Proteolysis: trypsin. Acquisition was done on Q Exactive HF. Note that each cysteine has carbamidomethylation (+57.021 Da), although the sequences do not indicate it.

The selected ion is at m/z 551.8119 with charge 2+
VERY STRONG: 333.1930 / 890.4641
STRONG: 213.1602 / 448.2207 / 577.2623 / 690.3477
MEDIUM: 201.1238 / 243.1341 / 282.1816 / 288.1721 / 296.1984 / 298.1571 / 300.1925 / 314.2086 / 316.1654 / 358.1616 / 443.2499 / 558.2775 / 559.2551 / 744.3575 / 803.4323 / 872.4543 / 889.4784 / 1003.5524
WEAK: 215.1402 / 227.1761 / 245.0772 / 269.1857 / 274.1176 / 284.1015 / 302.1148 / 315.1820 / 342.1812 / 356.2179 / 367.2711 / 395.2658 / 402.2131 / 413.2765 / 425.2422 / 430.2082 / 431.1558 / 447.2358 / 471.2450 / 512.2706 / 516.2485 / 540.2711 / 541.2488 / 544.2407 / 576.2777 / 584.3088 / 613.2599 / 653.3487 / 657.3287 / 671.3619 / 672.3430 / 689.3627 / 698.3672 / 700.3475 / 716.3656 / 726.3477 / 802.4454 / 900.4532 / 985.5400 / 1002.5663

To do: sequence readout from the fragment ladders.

The precursor m/z of 551.8119 at charge 2+ translates to a neutral mass of 1101.609 Da.

Beginning at water plus a proton (19.018), read the y ions from the C-terminus:
y2 333.1930: +314.1752 = possibly K + W (order not shown)
y3 448.2207: +115.0277 = maybe D
y4 577.2623: +129.0416 = E
y5 690.3477: +113.0854 = L/I
y6 803.4323: +113.0846 = L/I
y7 890.4641: +87.0318 = S
y8 1003.5524: +113.0883 = L/I
Remainder from the last y ion to MH+: 99.06 = V

b ladder as read from the N-terminus, with a proton (1.007) as the base:
b2 213.1602: +212.1529 = possibly L/I + V (order not shown)
b3 300.1925: +87.0323 = S
b4 413.2765: +113.0840 = L/I

From these steps alone: VLSLLE<115.0277><314.1752>. Leu and Ile weigh the same, so both are written L.

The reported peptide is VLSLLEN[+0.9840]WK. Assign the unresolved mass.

N[+0.9840] weighs 115.027, for the gap of 115.0277.
WK weighs 314.174, for the gap of 314.1752.
The peptide's calculated mass is 1101.607 Da.

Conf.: high
Marked peaks:
m/z 201.1238: internal LS
m/z 213.1602: b2
m/z 215.1402: internal LE-CO
m/z 227.1761: internal LL
m/z 243.1341: internal LE
m/z 245.0772: internal EN[+0.9840]
m/z 274.1176: internal N[+0.9840]W-CO
m/z 282.1816: b3-H2O
m/z 296.1984: internal LSL-H2O
m/z 300.1925: b3
m/z 302.1148: internal N[+0.9840]W
m/z 314.2086: internal LSL
m/z 315.1820: y2-H2O
m/z 316.1654: y2-NH3
m/z 333.1930: y2
m/z 356.2179: internal LLE
m/z 358.1616: internal LEN[+0.9840]
m/z 395.2658: b4-H2O
m/z 413.2765: b4
m/z 430.2082: y3-H2O
m/z 431.1558: internal EN[+0.9840]W
m/z 443.2499: internal SLLE
m/z 448.2207: y3
m/z 471.2450: internal LLEN[+0.9840]
m/z 544.2407: internal LEN[+0.9840]W
m/z 559.2551: y4-H2O
m/z 577.2623: y4
m/z 672.3430: y5-H2O
m/z 690.3477: y5
m/z 803.4323: y6
m/z 872.4543: y7-H2O
m/z 890.4641: y7
m/z 985.5400: y8-H2O
m/z 1003.5524: y8